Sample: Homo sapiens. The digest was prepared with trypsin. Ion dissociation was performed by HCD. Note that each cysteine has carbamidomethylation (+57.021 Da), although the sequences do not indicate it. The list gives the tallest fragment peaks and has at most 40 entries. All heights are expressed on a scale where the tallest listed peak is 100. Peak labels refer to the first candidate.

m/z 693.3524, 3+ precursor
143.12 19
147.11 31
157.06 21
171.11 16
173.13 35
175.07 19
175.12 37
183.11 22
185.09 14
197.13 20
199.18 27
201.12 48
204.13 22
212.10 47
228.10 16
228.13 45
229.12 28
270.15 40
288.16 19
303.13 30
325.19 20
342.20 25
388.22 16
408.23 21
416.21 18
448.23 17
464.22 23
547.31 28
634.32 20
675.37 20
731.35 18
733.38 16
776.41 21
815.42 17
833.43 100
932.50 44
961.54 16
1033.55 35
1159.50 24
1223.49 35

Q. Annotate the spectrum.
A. 175.12 (y1 +R); 448.23 (y3 +CL); 547.31 (y4 +V); 675.37 (y5 +Q); 776.41 (y6 +T); 833.43 (y7 +G); 932.50 (y8 +V); 1033.55 (y9 +T); 175.07 (b2 +SS); 303.13 (b4 +AG); 416.21 (b5 +I); 815.42 (y7-H2O); 157.06 (b2-H2O); 228.10 (b3-H2O); 388.22 (a5); 270.15 (ISS-H2O internal); 288.16 (ISS internal); 325.19 (PNI internal)

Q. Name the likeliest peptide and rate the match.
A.
1. SSAGISSMPNITVGTQVCLR [secure]